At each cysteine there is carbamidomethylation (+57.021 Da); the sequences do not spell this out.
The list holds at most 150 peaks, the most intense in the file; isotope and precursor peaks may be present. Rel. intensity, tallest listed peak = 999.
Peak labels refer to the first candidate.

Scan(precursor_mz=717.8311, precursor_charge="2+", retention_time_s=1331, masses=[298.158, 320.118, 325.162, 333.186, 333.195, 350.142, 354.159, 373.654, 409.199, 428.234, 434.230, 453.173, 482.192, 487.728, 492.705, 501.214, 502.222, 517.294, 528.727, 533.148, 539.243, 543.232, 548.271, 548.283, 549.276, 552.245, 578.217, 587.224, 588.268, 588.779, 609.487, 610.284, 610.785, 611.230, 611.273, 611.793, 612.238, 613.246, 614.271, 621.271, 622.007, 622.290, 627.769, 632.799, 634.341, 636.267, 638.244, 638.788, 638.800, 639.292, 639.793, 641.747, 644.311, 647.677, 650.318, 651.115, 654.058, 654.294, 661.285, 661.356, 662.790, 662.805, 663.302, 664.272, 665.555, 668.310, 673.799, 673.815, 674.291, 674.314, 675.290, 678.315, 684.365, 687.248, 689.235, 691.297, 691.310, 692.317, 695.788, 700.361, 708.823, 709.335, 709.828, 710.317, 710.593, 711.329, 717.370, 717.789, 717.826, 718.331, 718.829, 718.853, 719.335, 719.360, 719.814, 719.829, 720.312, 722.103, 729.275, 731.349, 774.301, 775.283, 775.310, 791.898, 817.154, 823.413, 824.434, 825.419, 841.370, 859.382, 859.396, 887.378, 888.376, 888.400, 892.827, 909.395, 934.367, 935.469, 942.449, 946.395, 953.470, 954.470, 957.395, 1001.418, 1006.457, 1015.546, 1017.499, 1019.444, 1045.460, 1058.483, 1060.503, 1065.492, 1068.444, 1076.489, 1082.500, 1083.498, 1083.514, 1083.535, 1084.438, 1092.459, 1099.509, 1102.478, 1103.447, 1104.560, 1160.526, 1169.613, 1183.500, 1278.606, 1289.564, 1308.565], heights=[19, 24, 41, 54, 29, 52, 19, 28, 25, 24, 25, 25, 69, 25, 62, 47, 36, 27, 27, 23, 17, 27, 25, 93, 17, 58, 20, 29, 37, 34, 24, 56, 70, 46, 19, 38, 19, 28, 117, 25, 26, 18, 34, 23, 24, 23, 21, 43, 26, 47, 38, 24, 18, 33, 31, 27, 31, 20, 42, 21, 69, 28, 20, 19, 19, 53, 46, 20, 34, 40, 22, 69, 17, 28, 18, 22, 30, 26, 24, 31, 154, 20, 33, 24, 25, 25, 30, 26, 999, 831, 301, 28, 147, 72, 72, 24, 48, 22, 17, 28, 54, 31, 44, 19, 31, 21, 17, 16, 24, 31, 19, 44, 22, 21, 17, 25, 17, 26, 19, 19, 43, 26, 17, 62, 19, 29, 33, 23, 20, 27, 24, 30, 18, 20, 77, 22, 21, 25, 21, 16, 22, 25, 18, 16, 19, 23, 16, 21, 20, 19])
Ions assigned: 333.195 = y2+ | 434.230 = y3+ | 548.283 = y4+ | 661.356 = y5+ | 824.434 = y6+ | 953.470 = y7+ | 1082.500 = y8+ | 610.284 = y9++ | 638.800 = y10++ | 674.314 = y11++ | 482.192 = b5+ | 611.230 = b6+ | 774.301 = b7+ | 887.378 = b8+ | 1001.418 = b9+ | 501.214 = b9++ | 1102.478 = b10+ | 935.469 = y7-H2O+ | 1065.492 = y8-NH3+ | 492.705 = b9-NH3++ | 1084.438 = b10-H2O+ | 543.232 = b10-NH3++ | 636.267 = b11-NH3++ | 859.382 = a8+ | 708.823 = parent-H2O++ | 709.335 = parent-NH3++ | 717.826 = parent++ | 610.785 = y9++ iso1 | 612.238 = b6+ iso1 | 718.331 = parent++ iso1 | 718.829 = parent++ iso2 | 719.335 = parent++ iso3 | 775.310 = b7+ iso1 | 888.376 = b8+ iso1 | 954.470 = y7+ iso1 | 1083.498 = y8+ iso1
Rank 1: SAGHEEYLNTWK - very high, 99%
Calculated monoisotopic mass: 1433.6575 Da
Intensity explained: 53%
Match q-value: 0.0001
Termini: one end was not made by the enzyme
Order not shown by the fragments: W11-K12

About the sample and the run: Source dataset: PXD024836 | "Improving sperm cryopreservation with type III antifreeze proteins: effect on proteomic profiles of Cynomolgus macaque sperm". Experimental condition: organism: Macaca fascicularis; material: sperm. Peptides were produced with trypsin as the protease. What were the spectra measured on? timsTOF Pro.